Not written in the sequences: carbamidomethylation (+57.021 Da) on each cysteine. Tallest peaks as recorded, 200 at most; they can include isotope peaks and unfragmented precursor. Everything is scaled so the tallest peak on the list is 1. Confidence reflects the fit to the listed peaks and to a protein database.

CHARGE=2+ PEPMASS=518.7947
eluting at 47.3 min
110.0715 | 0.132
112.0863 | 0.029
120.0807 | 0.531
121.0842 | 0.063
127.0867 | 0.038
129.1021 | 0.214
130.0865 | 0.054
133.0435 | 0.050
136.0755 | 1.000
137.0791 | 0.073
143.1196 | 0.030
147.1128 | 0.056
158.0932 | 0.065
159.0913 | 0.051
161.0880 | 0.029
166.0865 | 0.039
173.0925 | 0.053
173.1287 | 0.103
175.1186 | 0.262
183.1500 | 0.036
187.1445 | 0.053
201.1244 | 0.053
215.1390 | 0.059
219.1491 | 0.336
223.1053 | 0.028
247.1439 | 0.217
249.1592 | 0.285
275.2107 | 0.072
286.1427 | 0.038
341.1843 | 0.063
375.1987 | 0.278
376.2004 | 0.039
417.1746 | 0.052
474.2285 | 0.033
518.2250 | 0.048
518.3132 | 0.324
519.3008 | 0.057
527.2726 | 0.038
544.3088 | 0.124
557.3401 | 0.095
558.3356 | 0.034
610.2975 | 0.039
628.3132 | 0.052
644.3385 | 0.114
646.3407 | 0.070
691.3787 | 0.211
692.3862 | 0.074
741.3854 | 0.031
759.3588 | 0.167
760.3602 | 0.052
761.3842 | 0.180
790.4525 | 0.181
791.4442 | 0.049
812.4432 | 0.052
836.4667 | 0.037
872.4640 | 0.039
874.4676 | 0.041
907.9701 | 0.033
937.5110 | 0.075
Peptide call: VFVFGPDKK
P(correct): 0.99
Chemical formula: C51H77N11O12 | Monoisotopic mass: 1035.5753 Da | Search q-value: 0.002 | From protein: Peroxiredoxin-6 (PRDX6, P30041) | Protein positions: 134-142 | Species: Homo sapiens | Precursor neutral mass: 1035.575 Da | Peptide ends: one end was not made by the enzyme
Annotated peaks: imm. F 120.0807 | imm. F M+1 121.0842 | y1-H2O 129.1021 | y1-NH3 130.0865 | y1 147.1128 | a2 219.1491 | b2 247.1439 | y2 275.2107 | PDK internal 341.1843 | FGPD internal 417.1746 | y5 544.3088 | y6 691.3787 | y6 M+1 692.3862 | y7 790.4525 | b8-H2O 872.4640 | y8 937.5110

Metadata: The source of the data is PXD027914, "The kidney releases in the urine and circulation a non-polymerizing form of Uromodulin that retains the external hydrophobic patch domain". The sample was obtained from Homo sapiens. Sample conditions: material: urine; method: Orbitrap Exploris 480, FAIMS 3 compensation voltages, 180 min gradient. Digestion: trypsin. Ion dissociation was performed by HCD.